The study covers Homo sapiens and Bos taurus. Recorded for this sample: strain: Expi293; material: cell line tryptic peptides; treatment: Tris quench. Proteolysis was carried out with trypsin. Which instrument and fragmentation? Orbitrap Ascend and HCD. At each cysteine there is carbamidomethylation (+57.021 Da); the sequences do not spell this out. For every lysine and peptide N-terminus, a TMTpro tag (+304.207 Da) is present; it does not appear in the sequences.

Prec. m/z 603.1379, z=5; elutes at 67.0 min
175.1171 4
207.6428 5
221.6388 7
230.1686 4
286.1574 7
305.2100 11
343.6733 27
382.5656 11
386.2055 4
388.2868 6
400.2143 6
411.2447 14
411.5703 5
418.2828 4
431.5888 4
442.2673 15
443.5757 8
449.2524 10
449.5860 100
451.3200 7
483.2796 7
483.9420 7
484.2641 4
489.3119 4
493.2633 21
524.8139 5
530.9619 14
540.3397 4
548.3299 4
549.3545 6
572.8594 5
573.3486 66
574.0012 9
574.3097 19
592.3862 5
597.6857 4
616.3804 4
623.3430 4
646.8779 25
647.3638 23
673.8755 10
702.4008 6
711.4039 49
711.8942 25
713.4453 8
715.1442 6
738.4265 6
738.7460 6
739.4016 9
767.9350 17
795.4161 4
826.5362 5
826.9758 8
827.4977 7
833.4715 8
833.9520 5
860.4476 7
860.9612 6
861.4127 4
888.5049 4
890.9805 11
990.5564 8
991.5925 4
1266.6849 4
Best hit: HEDLKDMLEFPAQELRK 99%
Chemical formula: C116[13C]21H222N28[15N]6O38S
Monoisotopic mass: 3010.6732 Da
Mass error: -6.6 ppm
Share of listed intensity explained: 65%
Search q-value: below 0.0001
Peak annotations:
451.3200,y1
489.3119,y5^2+
524.8139,y6^2+
573.3486,y7^2+
382.5656,y7^3+
646.8779,y8^2+
431.5888,y8^3+
711.4039,y9^2+
767.9350,y10^2+
833.4715,y11^2+
890.9805,y12^2+
738.4265,y13^3+
442.2673,b1
221.6388,b1^2+
286.1574,b2^2+
343.6733,b3^2+
400.2143,b4^2+
616.3804,b5^2+
411.2447,b5^3+
673.8755,b6^2+
449.5860,b6^3+
739.4016,b7^2+
493.2633,b7^3+
530.9619,b8^3+
860.4476,b9^2+
702.4008,y9-18^2+
548.3299,int. KD
305.2100,intact tag